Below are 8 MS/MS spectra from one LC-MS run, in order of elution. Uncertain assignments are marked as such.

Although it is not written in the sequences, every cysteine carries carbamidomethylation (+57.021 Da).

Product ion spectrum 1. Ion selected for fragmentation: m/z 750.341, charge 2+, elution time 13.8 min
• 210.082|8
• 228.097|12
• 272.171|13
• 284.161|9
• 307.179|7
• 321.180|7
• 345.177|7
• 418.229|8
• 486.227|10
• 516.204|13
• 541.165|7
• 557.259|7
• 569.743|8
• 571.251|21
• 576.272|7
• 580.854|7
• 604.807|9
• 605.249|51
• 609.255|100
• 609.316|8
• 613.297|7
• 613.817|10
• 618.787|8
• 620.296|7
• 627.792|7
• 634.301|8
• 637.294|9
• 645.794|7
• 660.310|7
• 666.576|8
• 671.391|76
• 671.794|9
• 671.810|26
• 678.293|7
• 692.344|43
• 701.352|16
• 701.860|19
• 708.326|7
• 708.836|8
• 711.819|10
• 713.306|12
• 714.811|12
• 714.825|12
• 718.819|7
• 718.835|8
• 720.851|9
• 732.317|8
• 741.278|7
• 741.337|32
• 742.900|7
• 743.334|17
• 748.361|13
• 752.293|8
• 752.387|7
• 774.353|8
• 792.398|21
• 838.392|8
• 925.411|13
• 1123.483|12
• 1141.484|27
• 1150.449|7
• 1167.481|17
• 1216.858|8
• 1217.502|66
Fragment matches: y6 = 671.391, y7 = 838.392, y8 = 925.411, y10 = 1141.484, y10++ = 571.251, y11++ = 627.792, y13++ = 714.825, y10-H2O = 1123.483, y11-H2O++ = 618.787, b3-H2O = 228.097, b6-H2O = 557.259, prec-H3PO4++ = 701.352, prec-H2O++ = 741.337, prec-H3PO4++ iso1 = 701.860
Assignment: ASSLSESS(+79.97)PPKAMK
Estimated probability: 85%
Theoretical neutral mass: 1498.6739 Da
Intensity explained: 28%
Backbone bonds with an ion: 6 of 13
From protein: LIM domain and actin-binding protein 1 (LIMA1, Q9UHB6)
Organism: Homo sapiens

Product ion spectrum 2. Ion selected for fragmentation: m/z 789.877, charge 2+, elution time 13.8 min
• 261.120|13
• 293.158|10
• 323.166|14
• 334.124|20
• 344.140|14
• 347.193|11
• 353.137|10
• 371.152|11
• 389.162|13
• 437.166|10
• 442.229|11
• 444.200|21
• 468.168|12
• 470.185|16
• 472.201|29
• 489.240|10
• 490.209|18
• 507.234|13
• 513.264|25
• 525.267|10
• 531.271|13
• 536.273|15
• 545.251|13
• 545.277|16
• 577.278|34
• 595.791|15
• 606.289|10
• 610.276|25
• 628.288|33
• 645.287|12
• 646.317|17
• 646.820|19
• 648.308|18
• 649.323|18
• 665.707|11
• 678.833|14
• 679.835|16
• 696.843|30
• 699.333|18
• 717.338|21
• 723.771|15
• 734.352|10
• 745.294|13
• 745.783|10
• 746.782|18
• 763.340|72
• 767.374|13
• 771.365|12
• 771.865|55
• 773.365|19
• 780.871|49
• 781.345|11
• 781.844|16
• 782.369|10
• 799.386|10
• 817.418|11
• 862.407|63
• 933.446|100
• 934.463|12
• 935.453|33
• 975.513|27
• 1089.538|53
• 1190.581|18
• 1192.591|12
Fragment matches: y3 = 347.193, y5 = 577.278, y6 = 648.308, y7 = 763.340, y8 = 862.407, y9 = 933.446, y10 = 1089.538, y10++ = 545.277, y11 = 1190.581, y11++ = 595.791, y12++ = 646.317, y13++ = 696.843, b4 = 389.162, b5 = 490.209, b7 = 717.338, y10-H2O++ = 536.273, b4-H2O = 371.152, b5-H2O = 472.201, b6-H2O = 628.288, b7-H2O = 699.333, b8-NH3 = 799.386, prec-H2O++ = 780.871, internal K(+27.99)AVD = 442.229, y12++ iso1 = 646.820
Assignment: GETTTK(+27.99)AVDAETAEK
Estimated probability: 90%
Theoretical neutral mass: 1577.7421 Da
Intensity explained: 53%
Backbone bonds with an ion: 10 of 14
From protein: Immunoglobulin G-binding protein G (spg, P06654)
Organism: Streptococcus sp.

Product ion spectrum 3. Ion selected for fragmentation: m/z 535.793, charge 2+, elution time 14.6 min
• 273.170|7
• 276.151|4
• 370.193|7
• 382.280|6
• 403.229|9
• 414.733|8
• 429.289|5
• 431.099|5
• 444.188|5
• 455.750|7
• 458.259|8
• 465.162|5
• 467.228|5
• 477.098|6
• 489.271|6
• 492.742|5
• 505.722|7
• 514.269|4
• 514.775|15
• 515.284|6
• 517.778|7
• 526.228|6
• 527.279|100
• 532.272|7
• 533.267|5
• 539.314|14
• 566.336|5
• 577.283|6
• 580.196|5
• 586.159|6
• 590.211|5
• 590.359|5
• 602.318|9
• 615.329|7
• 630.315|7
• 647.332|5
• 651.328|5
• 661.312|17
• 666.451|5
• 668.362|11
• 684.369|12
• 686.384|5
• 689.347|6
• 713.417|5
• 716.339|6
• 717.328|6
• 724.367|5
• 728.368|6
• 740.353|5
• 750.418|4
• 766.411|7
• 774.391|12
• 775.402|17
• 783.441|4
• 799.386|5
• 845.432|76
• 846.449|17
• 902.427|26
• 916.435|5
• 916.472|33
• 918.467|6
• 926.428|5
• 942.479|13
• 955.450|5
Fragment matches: y3 = 403.229, y4 = 532.272, y5 = 661.312, y6 = 774.391, y7 = 845.432, y8 = 916.472, b5 = 539.314, b6 = 668.362, b6-NH3 = 651.328, prec-NH3++ = 527.279
Assignment: (+26.02)-KAALEEVER
Estimated probability: 70%

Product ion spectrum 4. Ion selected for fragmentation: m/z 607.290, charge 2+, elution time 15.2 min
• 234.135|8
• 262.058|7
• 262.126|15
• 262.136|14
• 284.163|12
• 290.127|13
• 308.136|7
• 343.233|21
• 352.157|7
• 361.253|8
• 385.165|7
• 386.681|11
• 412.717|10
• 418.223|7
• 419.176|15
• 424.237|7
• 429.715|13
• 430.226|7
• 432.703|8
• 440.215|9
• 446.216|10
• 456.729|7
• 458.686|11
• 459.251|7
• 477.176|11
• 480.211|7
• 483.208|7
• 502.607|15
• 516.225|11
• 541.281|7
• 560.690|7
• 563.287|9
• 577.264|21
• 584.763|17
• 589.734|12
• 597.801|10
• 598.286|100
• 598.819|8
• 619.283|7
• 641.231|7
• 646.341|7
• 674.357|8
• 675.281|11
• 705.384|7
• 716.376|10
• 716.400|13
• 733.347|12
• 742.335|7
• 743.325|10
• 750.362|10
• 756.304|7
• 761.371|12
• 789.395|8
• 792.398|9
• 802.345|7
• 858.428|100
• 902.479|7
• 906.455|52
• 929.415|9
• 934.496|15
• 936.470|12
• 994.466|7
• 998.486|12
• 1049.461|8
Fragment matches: y3 = 343.233, y7++ = 424.237, y8 = 934.496, y9++ = 541.281, y6-NH3 = 716.400, b9-NH3 = 1049.461, prec-NH3++ = 598.286
Assignment: MM(+15.99)SNQYVPVK picked at isotope +1
Estimated probability: 45%
Runners-up: M(+15.99)MSNQYVPVK picked at isotope +1, 15%
Positional isomers that this scan does not fully resolve.

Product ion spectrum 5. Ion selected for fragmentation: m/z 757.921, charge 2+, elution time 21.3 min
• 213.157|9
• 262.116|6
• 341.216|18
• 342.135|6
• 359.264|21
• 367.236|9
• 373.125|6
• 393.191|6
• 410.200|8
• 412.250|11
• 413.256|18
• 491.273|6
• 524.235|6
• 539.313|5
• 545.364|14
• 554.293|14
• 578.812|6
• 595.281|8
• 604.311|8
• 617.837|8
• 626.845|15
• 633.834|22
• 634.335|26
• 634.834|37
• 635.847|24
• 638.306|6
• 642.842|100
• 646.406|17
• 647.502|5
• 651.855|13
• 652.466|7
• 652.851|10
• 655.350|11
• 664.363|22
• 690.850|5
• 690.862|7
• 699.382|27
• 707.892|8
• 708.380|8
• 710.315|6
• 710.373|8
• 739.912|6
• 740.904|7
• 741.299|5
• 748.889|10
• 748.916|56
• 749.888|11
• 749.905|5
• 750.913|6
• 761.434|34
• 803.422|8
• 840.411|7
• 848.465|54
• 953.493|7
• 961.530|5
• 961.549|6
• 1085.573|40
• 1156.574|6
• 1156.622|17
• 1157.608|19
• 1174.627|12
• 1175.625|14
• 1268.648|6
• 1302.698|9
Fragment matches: no ion series assigned
Assignment: no reliable match

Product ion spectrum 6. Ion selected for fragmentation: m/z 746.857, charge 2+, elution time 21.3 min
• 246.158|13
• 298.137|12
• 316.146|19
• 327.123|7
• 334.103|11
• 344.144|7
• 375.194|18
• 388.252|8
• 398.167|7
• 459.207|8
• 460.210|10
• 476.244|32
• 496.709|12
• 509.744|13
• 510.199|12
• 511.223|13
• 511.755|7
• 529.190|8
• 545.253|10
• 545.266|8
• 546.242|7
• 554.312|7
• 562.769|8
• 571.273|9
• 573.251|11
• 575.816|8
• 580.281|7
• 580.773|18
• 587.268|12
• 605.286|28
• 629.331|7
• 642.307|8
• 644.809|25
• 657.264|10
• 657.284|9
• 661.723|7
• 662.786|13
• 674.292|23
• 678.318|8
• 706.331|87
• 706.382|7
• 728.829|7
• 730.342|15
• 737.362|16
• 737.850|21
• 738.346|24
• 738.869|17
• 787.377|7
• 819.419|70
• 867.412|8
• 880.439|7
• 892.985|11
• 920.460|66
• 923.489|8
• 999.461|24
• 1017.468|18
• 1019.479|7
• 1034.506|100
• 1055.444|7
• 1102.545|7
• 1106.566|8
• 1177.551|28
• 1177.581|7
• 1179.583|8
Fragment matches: y2 = 246.158, y3 = 375.194, y4 = 476.244, y5 = 605.286, y6 = 706.331, y7 = 819.419, y8 = 920.460, y9 = 1034.506, y10 = 1177.581, b3 = 316.146, b4 = 459.207, b5 = 573.251, b6 = 674.292, b7 = 787.377, b9 = 1017.468, y5-H2O = 587.268, y10-H2O++ = 580.281, y10-NH3++ = 580.773, b3-H2O = 298.137, b6-NH3 = 657.264, b9-H2O = 999.461, a5 = 545.253, prec-H2O++ = 737.850, prec-NH3++ = 738.346
Assignment: DSLE(+14.02)NTLTETEAR
Estimated probability: 90%
Theoretical neutral mass: 1491.7053 Da
Intensity explained: 62%
Backbone bonds with an ion: 9 of 12

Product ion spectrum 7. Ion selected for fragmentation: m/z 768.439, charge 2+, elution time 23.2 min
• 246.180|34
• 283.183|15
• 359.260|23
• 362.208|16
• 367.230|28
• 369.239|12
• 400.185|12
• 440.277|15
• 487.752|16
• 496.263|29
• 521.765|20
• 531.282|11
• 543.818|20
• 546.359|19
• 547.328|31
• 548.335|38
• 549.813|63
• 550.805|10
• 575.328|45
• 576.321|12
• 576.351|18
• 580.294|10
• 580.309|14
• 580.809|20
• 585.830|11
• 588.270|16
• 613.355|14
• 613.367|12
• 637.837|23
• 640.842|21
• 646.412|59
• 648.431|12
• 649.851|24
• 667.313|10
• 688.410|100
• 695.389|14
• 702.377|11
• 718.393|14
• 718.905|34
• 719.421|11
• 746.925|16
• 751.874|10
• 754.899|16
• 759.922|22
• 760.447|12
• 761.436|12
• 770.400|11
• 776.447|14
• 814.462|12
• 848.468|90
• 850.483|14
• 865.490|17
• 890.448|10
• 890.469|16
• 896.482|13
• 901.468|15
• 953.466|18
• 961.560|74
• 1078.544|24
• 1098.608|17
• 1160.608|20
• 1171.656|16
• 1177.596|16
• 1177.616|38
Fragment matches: y2 = 246.180, y3 = 359.260, y6 = 646.412, y7 = 761.436, y8 = 848.468, y9 = 961.560, y10 = 1098.608, y10++ = 549.813, b3 = 367.230, b5 = 575.328, b6 = 688.410, b8 = 890.469, b9++ = 496.263, b10 = 1078.544, b11 = 1177.616, b13++ = 695.389, y11-H2O++ = 576.321, y12-NH3++ = 640.842, b9-NH3++ = 487.752, b11-H2O++ = 580.309, prec-NH3++ = 759.922, b11-H2O++ iso1 = 580.809
Assignment: (+26.02)-VLQAHISDTSVIVK
Estimated probability: 70%

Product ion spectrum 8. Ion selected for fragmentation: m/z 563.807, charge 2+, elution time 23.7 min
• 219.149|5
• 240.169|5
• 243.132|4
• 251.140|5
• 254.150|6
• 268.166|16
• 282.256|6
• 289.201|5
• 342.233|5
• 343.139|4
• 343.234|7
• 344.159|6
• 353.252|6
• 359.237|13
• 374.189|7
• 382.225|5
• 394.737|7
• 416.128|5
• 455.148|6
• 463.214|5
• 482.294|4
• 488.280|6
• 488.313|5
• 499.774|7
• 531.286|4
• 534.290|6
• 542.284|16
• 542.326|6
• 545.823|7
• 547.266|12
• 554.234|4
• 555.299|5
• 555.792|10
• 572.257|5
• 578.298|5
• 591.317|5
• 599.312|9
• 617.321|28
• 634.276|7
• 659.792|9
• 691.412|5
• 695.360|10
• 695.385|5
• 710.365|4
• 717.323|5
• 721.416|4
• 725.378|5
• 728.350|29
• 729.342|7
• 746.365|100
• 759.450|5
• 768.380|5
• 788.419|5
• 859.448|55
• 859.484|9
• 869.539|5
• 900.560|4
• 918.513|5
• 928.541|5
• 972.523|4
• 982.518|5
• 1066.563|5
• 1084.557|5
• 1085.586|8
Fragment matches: y3 = 359.237, y4 = 488.280, y5 = 617.321, y6 = 746.365, y7 = 859.448, y8 = 972.523, b2 = 268.166, b6 = 768.380, y5-H2O = 599.312, y6-H2O = 728.350, y6-NH3 = 729.342, b2-NH3 = 251.140, a2 = 240.169, a3 = 353.252, prec-NH3++ = 555.299, internal LE = 243.132
Assignment: (+26.02)-QLLEEELAR
Estimated probability: 85%
Theoretical neutral mass: 1125.6030 Da
Intensity explained: 51%
Backbone bonds with an ion: 6 of 8
From protein: Plectin (PLEC, Q15149)
Organism: Homo sapiens

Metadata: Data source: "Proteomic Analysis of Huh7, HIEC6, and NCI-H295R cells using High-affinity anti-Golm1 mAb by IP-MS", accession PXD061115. Material from Homo sapiens was analysed. Recorded for this sample: strain: HIEC-6; treatment: control IgG pull-down; extract: immunoprecipitation. Digested with trypsin. Data were collected on Bruker Daltonics timsTOF series.